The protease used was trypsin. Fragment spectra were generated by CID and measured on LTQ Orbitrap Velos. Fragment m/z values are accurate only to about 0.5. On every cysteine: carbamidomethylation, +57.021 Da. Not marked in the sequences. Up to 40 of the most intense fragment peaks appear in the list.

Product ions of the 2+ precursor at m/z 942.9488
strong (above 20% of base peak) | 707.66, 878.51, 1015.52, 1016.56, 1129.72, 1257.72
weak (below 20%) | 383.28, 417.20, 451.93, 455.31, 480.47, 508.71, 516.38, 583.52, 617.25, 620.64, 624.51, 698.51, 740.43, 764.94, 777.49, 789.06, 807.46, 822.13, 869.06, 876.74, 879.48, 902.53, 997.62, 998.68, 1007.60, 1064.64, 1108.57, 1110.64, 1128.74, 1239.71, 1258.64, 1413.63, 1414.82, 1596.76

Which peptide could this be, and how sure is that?
IENDGVEIHTCTVQGGR
P(correct): 0.99

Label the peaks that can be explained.
y4 (417.20) | b4-NH3 (455.31) | y9^2+ (508.71) | y5 (516.38) | y11-H2O^2+ (620.64) | y13-H2O^2+ (698.51) | y13^2+ (707.66) | b7-NH3 (740.43) | y14^2+ (764.94) | y7 (777.49) | y15^2+ (822.13) | y8 (878.51) | y8 M+1 (879.48) | y9-H2O (997.62) | y9-H2O M+1 (998.68) | b9 (1007.60) | y9 (1015.52) | y9 M+1 (1016.56) | b10 (1108.57) | y10-H2O (1110.64) | y10 (1128.74) | y11-H2O (1239.71) | y11 (1257.72) | y11 M+1 (1258.64) | b14 (1596.76)

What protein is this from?
Defensin beta 136 (DEFB136, A0A8D0J6N0), residues 23 to 39.

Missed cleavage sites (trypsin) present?
It has none.

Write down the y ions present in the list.
y4, y5, y7, y8, y9, y10, y11, y13, y14 and y15.